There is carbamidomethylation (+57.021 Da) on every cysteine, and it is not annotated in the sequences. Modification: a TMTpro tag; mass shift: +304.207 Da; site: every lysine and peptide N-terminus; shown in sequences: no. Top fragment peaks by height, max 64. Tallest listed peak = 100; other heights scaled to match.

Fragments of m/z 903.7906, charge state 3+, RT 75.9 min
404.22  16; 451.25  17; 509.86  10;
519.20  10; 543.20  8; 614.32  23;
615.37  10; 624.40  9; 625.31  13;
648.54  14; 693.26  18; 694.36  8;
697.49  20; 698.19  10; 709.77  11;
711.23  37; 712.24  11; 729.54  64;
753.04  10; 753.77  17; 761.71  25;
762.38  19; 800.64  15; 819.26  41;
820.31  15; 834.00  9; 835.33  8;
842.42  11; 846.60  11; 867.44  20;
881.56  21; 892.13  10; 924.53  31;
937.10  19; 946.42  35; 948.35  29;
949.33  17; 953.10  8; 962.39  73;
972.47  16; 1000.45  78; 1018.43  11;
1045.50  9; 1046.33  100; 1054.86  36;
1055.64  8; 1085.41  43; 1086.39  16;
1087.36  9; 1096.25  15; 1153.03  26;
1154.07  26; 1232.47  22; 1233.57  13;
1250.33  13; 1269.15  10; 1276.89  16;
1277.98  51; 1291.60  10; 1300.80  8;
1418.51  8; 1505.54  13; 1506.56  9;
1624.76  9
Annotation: 519.20: y(5); 762.38: y(7); 819.26: y(8); 948.35: y(9); 1085.41: y(10); 543.20: y(10)++; 1232.47: y(11); 1418.51: y(12); 709.77: y(12)++; 1505.54: y(13); 753.77: y(13)++; 846.60: y(15)++; 404.22: b(1); 624.40: b(3); 711.23: b(4); 1018.43: b(7); 509.86: b(7)++; 1291.60: b(10); 1624.76: b(12); 881.56: b(13)++; 946.42: b(14)++; 1096.25: b(17)++; 1153.03: b(18)++; 693.26: b(4)-H2O; 937.10: b(14)-H2O++; 1000.45: y(18)++ or b(7)-H2O; 694.36: b(4)-H2O M+1; 712.24: b(4) M+1; 820.31: y(8) M+1; 949.33: y(9) M+1; 1086.39: y(10) M+1; 1233.57: y(11) M+1; 1506.56: y(13) M+1
Best hit: VYGSPPISVSWFHEGNEISSGR [high]
Modified residues: only the fixed ones; Formula: C116[13C]7H182N30[15N]2O37; Calculated mass: 2708.3519 Da; Protein: Titin (TTN, Q8WZ42); Organism: Homo sapiens; Neutral mass: 2708.350 Da

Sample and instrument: The analysed material came from Homo sapiens. The study asks how extracellular matrix remodelling in heart failure changes the RNA-binding protein hnRNPC, its localisation to the sarcomeric Z-disk, and alternative splicing. The proteomics part uses hnRNPC immunoprecipitation and TMT-labelled quantitative proteomics. Proteolytic enzyme: trypsin. MS instrument: Orbitrap Fusion Lumos | fragmentation: CID. Fragments were measured at unit resolution, so match them within 0.5 m/z.